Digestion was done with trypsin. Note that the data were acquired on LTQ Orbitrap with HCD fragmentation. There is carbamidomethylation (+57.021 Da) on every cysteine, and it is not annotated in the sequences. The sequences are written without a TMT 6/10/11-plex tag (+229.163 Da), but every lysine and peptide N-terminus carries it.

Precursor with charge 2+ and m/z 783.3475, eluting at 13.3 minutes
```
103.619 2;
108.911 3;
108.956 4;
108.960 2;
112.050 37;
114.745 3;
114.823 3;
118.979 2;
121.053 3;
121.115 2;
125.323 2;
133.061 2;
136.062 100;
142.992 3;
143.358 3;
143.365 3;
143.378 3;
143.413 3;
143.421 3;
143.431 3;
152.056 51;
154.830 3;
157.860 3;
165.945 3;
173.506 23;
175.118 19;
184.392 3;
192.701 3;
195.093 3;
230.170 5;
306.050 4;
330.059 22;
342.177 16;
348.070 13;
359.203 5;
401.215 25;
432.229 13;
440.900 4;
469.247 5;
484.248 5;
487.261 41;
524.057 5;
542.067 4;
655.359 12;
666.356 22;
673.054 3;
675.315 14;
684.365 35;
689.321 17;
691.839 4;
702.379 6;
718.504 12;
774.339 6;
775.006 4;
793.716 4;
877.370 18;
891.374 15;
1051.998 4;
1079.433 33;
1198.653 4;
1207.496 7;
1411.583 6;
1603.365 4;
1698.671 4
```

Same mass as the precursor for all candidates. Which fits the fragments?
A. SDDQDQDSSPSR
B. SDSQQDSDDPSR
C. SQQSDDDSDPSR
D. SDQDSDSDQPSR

D (SDQDSDSDQPSR).

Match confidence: 0.99
Assigned peaks: 175.118: y1+, 230.170: whole tag, 342.177: y3-NH3+, 359.203: y3+, 432.229: b2+, 469.247: y4-H2O+, 487.261: y4+, 675.315: b4+, 689.321: y6+, 774.339: parent-H2O++, 877.370: b6+, 891.374: y8+, 1079.433: b8+, 1207.496: b9+